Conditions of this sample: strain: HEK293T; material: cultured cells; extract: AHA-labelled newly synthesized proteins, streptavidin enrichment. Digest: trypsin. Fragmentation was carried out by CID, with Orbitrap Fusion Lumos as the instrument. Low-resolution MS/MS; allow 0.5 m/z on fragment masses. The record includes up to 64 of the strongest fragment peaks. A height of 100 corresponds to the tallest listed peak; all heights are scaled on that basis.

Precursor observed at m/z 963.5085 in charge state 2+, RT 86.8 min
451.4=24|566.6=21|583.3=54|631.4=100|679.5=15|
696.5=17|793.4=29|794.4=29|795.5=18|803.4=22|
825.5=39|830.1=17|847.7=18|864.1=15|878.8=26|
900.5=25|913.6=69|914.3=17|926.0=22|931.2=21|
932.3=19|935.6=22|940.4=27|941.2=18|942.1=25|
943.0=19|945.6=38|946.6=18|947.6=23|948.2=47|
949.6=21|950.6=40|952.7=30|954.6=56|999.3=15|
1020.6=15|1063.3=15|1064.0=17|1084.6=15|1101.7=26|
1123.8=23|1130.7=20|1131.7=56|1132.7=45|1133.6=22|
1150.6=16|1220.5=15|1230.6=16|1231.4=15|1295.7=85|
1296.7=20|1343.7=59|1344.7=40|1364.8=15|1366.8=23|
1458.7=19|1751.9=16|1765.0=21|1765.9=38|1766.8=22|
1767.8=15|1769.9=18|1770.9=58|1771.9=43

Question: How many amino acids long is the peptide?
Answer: The peptide is 14 residues long.

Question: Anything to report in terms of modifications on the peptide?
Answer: Yes, it carries a TMTpro tag on the N-terminus.

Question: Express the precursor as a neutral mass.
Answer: 1925.002 Da, found by subtracting 1.00728 from the m/z and multiplying the difference by 2.

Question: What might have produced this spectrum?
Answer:
* (+304.21)-YDLEQGLGDLLTER (0.99)

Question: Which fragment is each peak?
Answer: 631.4 y5, 803.4 y7 +GD, 1101.7 y10 +QGL, 1230.6 y11 +E, 1343.7 y12 +L, 1458.7 y13 +D, 583.3 b2 +(+304.21)-YD, 696.5 b3 +L, 825.5 b4 +E, 1295.7 b9, 1751.9 b13, 1084.6 y10-17, 935.6 b5-18, 954.6 precursor-18^2, 1231.4 y11 iso1, 1296.7 b9 iso1, 1344.7 y12 iso1